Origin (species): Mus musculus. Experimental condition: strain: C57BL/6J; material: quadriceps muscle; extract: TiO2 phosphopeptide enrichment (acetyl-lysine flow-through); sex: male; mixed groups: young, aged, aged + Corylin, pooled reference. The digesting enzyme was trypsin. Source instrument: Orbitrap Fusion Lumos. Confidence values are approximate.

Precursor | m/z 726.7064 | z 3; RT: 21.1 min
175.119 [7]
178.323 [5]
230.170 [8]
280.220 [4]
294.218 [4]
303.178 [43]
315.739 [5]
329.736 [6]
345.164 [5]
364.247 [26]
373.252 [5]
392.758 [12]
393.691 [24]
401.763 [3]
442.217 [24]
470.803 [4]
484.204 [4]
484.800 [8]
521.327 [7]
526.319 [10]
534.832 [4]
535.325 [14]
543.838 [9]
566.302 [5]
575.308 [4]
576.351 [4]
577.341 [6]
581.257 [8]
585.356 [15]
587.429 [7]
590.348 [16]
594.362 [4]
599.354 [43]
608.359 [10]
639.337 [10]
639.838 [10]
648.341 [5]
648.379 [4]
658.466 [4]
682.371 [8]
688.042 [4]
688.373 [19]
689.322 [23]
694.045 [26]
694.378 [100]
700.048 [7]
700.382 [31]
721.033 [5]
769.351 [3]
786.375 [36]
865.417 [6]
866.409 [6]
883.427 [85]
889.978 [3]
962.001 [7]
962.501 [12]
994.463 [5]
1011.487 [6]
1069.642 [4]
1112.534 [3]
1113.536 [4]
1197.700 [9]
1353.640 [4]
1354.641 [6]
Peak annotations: y(1) at 175.119, y(3) at 303.178, y(7) at 689.322, y(7)^2+ at 345.164, y(8) at 786.375, y(8)^2+ at 393.691, y(9) at 883.427, y(9)^2+ at 442.217, y(10) at 1011.487, y(11) at 1112.534, y(14) at 1353.640, b(1) at 587.429, b(1)^2+ at 294.218, b(2) at 658.466, b(2)^2+ at 329.736, b(8)^2+ at 648.341, y(8)-NH3 at 769.351, y(9)-H2O at 865.417, y(9)-NH3 at 866.409, y(10)-NH3 at 994.463, b(3)-H3PO4^2+ at 364.247, b(4)-H3PO4^2+ at 392.758, b(6)-H3PO4^2+ at 484.800, b(7)-H3PO4 at 1069.642, b(7)-H3PO4^2+ at 535.325, b(7)-H2O^2+ at 575.308, b(8)-H3PO4 at 1197.700, b(8)-H3PO4^2+ at 599.354, b(8)-H2O^2+ at 639.337, prec-H3PO4^3+ at 694.045, prec-NH3^3+ at 721.033, internal-PPSSD at 484.204, internal-PPPSSD at 581.257, cleaved tag at 230.170, b(8)-H2O^2+ 13C at 639.838, y(11) 13C at 1113.536, y(14) 13C at 1354.641
Assignment: [TMT6plex]-K[TMT6plex]AS[Phospho]GPSTQPPPSSDGAR (strong, 95%)
Mods: a TMT 6/10/11-plex tag on the N-terminus, a TMT 6/10/11-plex tag on K1 and phosphorylation on S3 | Elemental formula: C83[13C]8H151N24[15N]2O33P | Precursor mass error: +4.1 ppm | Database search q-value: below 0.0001 | Protein's organism: Mus musculus | Neutral mass: 2177.097 Da